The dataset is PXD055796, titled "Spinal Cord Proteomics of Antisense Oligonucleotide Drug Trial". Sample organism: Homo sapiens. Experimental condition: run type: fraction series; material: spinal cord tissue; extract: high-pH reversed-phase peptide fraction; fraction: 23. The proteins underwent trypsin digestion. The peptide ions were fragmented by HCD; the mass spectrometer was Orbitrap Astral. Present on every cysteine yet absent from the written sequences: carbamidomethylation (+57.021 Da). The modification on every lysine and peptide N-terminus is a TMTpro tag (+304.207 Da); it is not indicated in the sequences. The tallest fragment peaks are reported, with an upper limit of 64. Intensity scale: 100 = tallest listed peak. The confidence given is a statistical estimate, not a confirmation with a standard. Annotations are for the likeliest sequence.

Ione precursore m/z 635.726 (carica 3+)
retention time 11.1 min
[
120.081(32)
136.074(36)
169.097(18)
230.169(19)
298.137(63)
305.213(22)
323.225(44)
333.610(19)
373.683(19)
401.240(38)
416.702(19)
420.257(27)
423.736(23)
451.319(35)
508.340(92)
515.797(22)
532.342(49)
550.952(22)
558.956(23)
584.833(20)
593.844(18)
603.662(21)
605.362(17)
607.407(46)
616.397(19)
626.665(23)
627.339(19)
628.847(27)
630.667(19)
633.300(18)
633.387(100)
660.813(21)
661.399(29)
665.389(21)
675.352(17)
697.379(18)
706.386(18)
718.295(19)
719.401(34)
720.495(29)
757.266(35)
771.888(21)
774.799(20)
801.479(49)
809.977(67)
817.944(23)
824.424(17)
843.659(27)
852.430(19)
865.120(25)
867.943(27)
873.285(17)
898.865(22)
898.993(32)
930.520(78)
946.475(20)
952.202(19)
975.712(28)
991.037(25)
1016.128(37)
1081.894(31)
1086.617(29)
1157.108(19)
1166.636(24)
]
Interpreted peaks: y1 451.32, y2 508.34, y3 607.41, y4 720.50, b2 532.34, b3 633.39, b5 801.48, b6 930.52, b8 1086.62, int PAE 298.14, intact tag 305.21
Assignment: NITPAEVGVLVGK, probability 0.99
Formula: C74[13C]14H151N17[15N]4O24; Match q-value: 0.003; From protein: Profilin-1 (PFN1, P07737); Location: 42-54; Measured neutral mass: 1904.156 Da